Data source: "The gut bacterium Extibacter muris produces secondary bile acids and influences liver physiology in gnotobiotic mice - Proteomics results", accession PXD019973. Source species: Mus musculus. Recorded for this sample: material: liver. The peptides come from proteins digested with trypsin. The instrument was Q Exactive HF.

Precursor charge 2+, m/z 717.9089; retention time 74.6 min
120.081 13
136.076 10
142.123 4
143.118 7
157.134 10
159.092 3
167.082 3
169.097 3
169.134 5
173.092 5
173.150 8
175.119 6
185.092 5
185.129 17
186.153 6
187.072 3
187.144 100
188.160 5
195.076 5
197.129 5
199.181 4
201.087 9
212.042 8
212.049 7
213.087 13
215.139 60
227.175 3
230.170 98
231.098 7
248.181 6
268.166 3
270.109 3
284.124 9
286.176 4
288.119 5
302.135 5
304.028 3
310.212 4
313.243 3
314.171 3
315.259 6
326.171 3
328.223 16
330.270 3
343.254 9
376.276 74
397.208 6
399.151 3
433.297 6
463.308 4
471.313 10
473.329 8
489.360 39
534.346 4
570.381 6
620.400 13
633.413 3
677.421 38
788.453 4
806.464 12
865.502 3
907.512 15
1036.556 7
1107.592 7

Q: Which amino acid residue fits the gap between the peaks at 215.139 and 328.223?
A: They sit 113.084 apart, and that matches leucine or isoleucine (L/I) (residue mass 113.084).

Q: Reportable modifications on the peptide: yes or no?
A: Yes, this peptide carries a TMT 6/10/11-plex tag on K11.

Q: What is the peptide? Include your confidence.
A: TILAETEGMLK(tmt)
Reliability: 99%

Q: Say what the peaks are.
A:
int LA-CO: 157.134
int AE-CO: 173.092
int LA: 185.129
int EG: 187.072
a2: 187.144
b2-H2O: 197.129
int IL-CO: 199.181
int AE: 201.087
int ET-H2O: 213.087
b2: 215.139
int IL: 227.175
whole tag: 230.170
int ET: 231.098
int TEG-H2O: 270.109
int AET-H2O: 284.124
int TEG: 288.119
int AET: 302.135
b3-H2O: 310.212
int LAE: 314.171
b3: 328.223
y1: 376.276
y2: 489.360
y3: 620.400
y4: 677.421
y5-H2O: 788.453
y5: 806.464
y6: 907.512
y7: 1036.556
y8: 1107.592

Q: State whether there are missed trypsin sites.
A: There are none.